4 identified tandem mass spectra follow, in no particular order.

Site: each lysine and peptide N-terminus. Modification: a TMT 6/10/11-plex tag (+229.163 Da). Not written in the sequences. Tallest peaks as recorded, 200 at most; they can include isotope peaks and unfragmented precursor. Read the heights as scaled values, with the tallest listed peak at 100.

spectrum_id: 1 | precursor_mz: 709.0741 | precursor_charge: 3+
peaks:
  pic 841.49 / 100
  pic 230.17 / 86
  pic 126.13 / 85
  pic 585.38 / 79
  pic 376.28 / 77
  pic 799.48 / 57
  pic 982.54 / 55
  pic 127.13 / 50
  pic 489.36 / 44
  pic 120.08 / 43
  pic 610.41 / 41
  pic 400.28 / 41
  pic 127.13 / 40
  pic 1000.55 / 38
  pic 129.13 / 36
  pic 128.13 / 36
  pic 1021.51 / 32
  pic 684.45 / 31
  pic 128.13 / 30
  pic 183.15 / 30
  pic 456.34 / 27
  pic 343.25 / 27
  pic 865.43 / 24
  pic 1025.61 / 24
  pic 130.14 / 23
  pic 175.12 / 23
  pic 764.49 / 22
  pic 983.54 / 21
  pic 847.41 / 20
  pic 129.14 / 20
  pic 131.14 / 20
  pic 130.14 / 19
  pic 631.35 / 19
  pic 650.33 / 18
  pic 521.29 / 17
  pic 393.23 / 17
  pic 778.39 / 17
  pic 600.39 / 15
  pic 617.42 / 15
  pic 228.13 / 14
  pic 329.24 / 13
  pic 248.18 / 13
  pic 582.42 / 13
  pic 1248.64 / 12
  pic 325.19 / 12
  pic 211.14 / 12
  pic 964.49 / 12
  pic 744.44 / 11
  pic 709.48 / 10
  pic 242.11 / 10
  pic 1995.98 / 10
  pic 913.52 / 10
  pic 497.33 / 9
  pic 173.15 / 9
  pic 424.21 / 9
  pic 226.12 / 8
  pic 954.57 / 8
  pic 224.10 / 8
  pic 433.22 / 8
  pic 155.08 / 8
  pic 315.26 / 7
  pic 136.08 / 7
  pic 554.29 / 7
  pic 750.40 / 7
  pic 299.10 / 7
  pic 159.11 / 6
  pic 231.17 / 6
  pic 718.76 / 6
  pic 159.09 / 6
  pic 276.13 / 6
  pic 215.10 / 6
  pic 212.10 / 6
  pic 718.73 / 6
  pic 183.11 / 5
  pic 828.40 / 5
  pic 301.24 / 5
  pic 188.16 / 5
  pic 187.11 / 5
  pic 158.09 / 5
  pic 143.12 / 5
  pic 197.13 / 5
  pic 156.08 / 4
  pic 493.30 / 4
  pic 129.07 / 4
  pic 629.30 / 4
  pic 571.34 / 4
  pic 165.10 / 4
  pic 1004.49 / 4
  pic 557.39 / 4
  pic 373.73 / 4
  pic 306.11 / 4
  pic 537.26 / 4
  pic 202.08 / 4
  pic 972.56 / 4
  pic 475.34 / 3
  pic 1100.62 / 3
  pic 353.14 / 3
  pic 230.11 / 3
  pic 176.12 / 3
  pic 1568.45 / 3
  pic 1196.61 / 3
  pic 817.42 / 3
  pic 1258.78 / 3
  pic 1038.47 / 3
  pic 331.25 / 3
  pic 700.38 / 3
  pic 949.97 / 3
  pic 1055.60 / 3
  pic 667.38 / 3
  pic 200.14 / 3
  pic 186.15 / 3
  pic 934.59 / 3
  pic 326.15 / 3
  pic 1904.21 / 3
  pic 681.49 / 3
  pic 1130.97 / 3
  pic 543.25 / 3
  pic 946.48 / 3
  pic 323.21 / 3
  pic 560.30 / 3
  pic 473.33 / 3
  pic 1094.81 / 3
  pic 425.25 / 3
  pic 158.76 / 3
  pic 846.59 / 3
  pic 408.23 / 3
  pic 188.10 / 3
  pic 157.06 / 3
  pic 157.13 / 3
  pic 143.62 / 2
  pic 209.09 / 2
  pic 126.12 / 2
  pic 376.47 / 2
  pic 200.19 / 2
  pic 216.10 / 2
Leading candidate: LLEVDNSVALPINTQIR isolated at M+1
Confidence: 0.99
Explained intensity: 53%; Order not shown by the fragments: N13-I16
Ion assignments: 175.12 is y1, 631.35 is y5, 744.44 is y6, 841.49 is y7, 954.57 is y8, 1025.61 is y9, 343.25 is b1, 456.34 is b2, 585.38 is b3, 684.45 is b4, 799.48 is b5, 913.52 is b6, 1000.55 is b7, 158.09 is y1-NH3, 982.54 is b7-H2O, 315.26 is a1, 557.39 is a3, 972.56 is a7, 325.19 is internal PIN, 554.29 is internal PINTQ, 667.38 is internal PINTQI, 230.17 is tag ion, 126.12 is tag reporter, 126.13 is tag reporter, 127.13 is tag reporter, 127.13 is tag reporter, 128.13 is tag reporter, 128.13 is tag reporter, 129.13 is tag reporter, 129.14 is tag reporter, 130.14 is tag reporter, 130.14 is tag reporter, 131.14 is tag reporter, 176.12 is y1 isotope, 231.17 is tag ion isotope, 983.54 is b7-H2O isotope

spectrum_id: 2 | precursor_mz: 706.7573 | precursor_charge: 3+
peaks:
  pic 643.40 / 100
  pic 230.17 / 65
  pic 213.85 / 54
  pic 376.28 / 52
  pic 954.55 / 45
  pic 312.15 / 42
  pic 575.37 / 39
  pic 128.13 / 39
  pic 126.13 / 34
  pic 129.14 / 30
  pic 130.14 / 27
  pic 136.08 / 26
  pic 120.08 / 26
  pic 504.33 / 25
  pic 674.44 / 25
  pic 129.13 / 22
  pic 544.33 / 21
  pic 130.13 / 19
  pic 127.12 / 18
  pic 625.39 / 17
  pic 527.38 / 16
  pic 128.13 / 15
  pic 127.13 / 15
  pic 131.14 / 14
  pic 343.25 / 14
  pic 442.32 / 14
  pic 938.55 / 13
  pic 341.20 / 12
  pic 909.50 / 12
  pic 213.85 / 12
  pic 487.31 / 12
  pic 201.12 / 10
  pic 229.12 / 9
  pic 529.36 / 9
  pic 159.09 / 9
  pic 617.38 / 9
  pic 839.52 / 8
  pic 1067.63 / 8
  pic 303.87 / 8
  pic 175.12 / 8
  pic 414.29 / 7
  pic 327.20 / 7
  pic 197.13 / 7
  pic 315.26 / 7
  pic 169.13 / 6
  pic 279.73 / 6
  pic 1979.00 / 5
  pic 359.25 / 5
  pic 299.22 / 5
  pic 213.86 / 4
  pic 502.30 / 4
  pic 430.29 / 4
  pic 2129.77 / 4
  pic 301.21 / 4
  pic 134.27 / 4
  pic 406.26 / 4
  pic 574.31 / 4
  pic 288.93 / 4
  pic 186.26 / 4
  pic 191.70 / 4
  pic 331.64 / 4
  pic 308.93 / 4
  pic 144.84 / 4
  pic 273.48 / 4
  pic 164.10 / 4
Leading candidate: IVSNPVDILTYVAQK
Confidence: 0.99
Precursor error: -0.1 ppm; Explained intensity: 74%; Cleavage: one end was not made by the enzyme; Order not shown by the fragments: P5-V6, T10-Y11
Ion assignments: 376.28 is y1, 504.33 is y2, 575.37 is y3, 674.44 is y4, 938.55 is y6, 343.25 is b1, 442.32 is b2, 529.36 is b3, 643.40 is b4, 839.52 is b6, 954.55 is b7, 1067.63 is b8, 359.25 is y1-NH3, 487.31 is y2-NH3, 625.39 is b4-H2O, 315.26 is a1, 169.13 is internal PV-CO, 197.13 is internal PV, 201.12 is internal DI-CO, 229.12 is internal DI, 312.15 is internal PVD, 136.08 is Imm-Y, 230.17 is tag ion, 126.13 is tag reporter, 127.12 is tag reporter, 127.13 is tag reporter, 128.13 is tag reporter, 128.13 is tag reporter, 129.13 is tag reporter, 129.14 is tag reporter, 130.13 is tag reporter, 130.14 is tag reporter, 131.14 is tag reporter

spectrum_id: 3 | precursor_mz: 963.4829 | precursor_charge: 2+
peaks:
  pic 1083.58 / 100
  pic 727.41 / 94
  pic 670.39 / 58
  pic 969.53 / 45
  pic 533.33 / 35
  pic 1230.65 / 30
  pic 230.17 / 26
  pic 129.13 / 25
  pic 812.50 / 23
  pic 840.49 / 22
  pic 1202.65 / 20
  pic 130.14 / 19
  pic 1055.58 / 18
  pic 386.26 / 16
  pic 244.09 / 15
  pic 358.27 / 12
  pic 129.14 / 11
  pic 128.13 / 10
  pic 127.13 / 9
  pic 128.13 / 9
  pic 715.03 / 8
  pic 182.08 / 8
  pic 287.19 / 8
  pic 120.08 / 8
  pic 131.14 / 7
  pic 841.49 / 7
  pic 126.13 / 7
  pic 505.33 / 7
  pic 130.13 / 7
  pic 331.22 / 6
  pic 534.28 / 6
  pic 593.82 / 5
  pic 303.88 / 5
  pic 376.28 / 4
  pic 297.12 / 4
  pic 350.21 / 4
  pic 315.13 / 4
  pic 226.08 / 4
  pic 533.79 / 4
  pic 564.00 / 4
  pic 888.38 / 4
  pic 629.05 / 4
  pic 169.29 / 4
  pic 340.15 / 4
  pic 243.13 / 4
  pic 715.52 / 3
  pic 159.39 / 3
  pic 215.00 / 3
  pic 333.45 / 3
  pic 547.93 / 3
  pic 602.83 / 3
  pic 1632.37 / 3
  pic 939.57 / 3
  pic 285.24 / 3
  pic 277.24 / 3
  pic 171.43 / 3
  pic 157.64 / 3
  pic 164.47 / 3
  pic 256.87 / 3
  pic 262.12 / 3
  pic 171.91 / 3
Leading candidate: GVFHGLENFINEASY
Confidence: 0.99
Precursor error: -0.5 ppm; Explained intensity: 87%; Cleavage: one end was not made by the enzyme; Order not shown by the fragments: I10-E12, A13-S14
Ion assignments: 182.08 is y1, 340.15 is y3, 287.19 is b1, 386.26 is b2, 533.33 is b3, 670.39 is b4, 727.41 is b5, 840.49 is b6, 969.53 is b7, 1083.58 is b8, 1230.65 is b9, 358.27 is a2, 505.33 is a3, 812.50 is a6, 1055.58 is a8, 1202.65 is a9, 226.08 is internal EN-H2O, 243.13 is internal LE, 244.09 is internal EN, 262.12 is internal NF, 297.12 is internal NEA-H2O, 315.13 is internal NEA, 120.08 is Imm-F, 230.17 is tag ion, 126.13 is tag reporter, 127.13 is tag reporter, 128.13 is tag reporter, 128.13 is tag reporter, 129.13 is tag reporter, 129.14 is tag reporter, 130.13 is tag reporter, 130.14 is tag reporter, 131.14 is tag reporter, 841.49 is b6 isotope

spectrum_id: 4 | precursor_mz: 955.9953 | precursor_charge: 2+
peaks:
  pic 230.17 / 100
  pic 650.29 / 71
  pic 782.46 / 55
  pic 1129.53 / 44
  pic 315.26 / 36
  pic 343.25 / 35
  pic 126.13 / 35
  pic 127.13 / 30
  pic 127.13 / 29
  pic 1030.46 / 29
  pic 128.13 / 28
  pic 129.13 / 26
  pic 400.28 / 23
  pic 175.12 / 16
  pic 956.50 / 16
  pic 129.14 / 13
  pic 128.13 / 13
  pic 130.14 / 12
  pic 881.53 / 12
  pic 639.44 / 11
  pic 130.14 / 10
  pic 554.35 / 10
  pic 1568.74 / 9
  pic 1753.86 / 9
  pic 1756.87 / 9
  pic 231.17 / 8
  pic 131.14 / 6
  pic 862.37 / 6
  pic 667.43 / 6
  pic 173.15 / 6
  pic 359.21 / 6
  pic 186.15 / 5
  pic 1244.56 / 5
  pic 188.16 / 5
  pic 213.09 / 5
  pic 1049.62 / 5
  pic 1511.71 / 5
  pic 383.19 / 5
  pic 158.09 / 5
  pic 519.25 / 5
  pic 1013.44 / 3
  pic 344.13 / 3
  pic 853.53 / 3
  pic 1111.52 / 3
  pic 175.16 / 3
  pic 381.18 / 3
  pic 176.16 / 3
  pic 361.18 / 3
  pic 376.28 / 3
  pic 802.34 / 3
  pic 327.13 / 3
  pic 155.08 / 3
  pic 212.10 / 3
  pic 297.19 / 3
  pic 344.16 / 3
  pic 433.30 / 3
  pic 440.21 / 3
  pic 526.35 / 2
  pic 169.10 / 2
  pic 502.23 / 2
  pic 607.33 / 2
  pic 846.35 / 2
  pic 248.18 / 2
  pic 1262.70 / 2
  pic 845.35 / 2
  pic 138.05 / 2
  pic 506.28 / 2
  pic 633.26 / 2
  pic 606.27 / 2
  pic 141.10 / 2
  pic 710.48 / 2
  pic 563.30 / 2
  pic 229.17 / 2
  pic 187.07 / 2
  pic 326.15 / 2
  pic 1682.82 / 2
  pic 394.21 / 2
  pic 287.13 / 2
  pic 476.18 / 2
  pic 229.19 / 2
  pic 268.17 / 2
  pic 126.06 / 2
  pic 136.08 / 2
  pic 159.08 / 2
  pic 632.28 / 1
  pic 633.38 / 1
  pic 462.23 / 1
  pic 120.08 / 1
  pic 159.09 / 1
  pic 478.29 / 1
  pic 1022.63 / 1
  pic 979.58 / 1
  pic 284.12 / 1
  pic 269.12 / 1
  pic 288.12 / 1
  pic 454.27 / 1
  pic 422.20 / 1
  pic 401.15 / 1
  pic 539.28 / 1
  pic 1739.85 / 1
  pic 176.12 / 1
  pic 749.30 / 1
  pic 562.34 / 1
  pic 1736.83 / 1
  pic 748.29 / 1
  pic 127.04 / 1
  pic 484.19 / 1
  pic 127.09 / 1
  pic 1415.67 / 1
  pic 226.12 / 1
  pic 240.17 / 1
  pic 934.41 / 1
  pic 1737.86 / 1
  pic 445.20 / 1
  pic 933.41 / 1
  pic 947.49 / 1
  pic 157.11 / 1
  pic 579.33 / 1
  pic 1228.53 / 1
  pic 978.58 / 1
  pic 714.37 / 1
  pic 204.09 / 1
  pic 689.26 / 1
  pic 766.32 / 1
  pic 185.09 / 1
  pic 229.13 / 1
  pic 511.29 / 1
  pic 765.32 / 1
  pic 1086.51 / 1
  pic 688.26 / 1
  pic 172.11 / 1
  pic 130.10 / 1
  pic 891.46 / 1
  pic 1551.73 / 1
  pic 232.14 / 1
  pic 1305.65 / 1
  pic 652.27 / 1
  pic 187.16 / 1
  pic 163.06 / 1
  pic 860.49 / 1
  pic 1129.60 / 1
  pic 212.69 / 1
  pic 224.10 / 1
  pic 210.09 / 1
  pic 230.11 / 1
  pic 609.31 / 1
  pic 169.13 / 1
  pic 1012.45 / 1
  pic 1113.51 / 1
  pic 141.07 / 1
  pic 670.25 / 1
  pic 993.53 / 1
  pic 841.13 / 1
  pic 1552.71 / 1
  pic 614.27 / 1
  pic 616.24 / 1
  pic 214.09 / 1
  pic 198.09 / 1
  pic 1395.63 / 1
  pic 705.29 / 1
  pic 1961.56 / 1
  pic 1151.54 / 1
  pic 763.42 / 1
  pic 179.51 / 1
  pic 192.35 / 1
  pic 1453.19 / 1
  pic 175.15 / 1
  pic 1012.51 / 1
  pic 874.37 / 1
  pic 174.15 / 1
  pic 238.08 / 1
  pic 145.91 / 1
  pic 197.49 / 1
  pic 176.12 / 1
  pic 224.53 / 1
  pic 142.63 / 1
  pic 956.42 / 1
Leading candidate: IGPGIDVPAPDMGTGER
Confidence: 0.99
Precursor error: -0.5 ppm; Explained intensity: 82%; Cleavage: one end was not made by the enzyme; Order not shown by the fragments: P3-G4, G15-E16
Ion assignments: 175.12 is y1, 361.18 is y3, 462.23 is y4, 519.25 is y5, 650.29 is y6, 765.32 is y7, 862.37 is y8, 933.41 is y9, 1030.46 is y10, 1129.53 is y11, 1244.56 is y12, 1511.71 is y15, 1568.74 is y16, 343.25 is b1, 400.28 is b2, 554.35 is b4, 667.43 is b5, 782.46 is b6, 881.53 is b7, 978.58 is b8, 1049.62 is b9, 157.11 is y1-H2O, 158.09 is y1-NH3, 287.13 is y2-NH3, 344.16 is y3-NH3, 445.20 is y4-NH3, 502.23 is y5-NH3, 632.28 is y6-H2O, 633.26 is y6-NH3, 748.29 is y7-NH3, 845.35 is y8-NH3, 1012.45 is y10-H2O, 1013.44 is y10-NH3, 1111.52 is y11-H2O, 614.27 is y12-NH3++, 315.26 is a1, 526.35 is a4, 639.44 is a5, 853.53 is a7, 127.09 is internal GP-CO, 141.07 is internal GT-H2O, 141.10 is internal PA-CO, 155.08 is internal GP, 159.08 is internal GT, 169.10 is internal PA, 185.09 is internal PD-CO, 187.07 is internal GE, 212.10 is internal GPG, 213.09 is internal PD, 268.17 is internal PGI, 284.12 is internal APD, 288.12 is internal TGE, 344.13 is internal PDM, 381.18 is internal PAPD, 383.19 is internal PGID, 401.15 is internal PDMG, 230.17 is tag ion, 126.13 is tag reporter, 127.13 is tag reporter, 127.13 is tag reporter, 128.13 is tag reporter, 128.13 is tag reporter, 129.13 is tag reporter, 129.14 is tag reporter, 130.14 is tag reporter, 130.14 is tag reporter, 131.14 is tag reporter, 214.09 is internal PD isotope, 231.17 is tag ion isotope, 846.35 is y8-NH3 isotope, 934.41 is y9 isotope

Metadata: The sample originates from Eulimnogammarus verrucosus. Cleavage enzyme: trypsin. Acquired on Q Exactive HF. Multiply charged fragments may be listed at their singly charged m/z, since the data were charge-deconvoluted.